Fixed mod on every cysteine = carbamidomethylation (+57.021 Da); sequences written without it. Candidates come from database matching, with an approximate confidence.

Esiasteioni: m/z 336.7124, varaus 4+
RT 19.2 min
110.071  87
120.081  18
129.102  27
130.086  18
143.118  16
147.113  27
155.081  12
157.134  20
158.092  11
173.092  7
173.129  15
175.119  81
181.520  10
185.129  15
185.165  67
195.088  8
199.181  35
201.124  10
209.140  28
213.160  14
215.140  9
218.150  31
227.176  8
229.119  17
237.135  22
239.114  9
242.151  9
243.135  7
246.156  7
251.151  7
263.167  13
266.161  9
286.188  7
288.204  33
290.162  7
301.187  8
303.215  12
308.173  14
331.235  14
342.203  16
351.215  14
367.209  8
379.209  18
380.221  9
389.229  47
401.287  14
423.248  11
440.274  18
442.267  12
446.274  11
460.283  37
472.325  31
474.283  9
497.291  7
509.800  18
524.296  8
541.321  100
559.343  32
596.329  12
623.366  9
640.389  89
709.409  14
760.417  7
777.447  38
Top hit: VLIAGIHVTHKR [confident, 99%]
Precursor mass error: +0.6 ppm
Matched intensity: 64%
Bond coverage: 9 of 11
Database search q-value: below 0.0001
From protein: Inositol polyphosphate-related phosphatase domain-containing protein (TGME49_202200, S8GNW3)
Residues: 553-564
Species: Toxoplasma gondii
Measured neutral mass: 1342.820 Da
Labelled peaks: y4 = 541.321; y5 = 640.389; immonium H = 110.071; y1 = 175.119; a2 = 185.165; y6^2+ = 389.229; y6 = 777.447; internal-LI-CO = 199.181; internal-HV-CO = 209.140; internal-HV = 237.135; internal-IA-CO = 157.134; y9^2+ = 509.800; y3 = 440.274; internal-AGIH = 379.209; internal-IA = 185.129; internal-VT-CO = 173.129; internal-GIH = 308.173; b2 = 213.160; y2 = 303.215; y3-NH3 = 423.248; y1-NH3 = 158.092; internal-VT = 201.124; internal-IAG = 242.151; y6-H2O^2+ = 380.221; y5-NH3 = 623.366; internal-HK = 266.161; y8^2+ = 474.283; internal-TH = 239.114; internal-THK = 367.209; y4-NH3 = 524.296; internal-LI = 227.176; y2-NH3 = 286.188; y6-NH3 = 760.417; internal-IH = 251.151

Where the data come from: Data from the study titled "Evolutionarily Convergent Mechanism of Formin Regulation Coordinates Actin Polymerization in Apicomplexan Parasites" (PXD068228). Source species: Toxoplasma gondii ME49. The proteins underwent trypsin digestion. Instrument: Orbitrap Eclipse.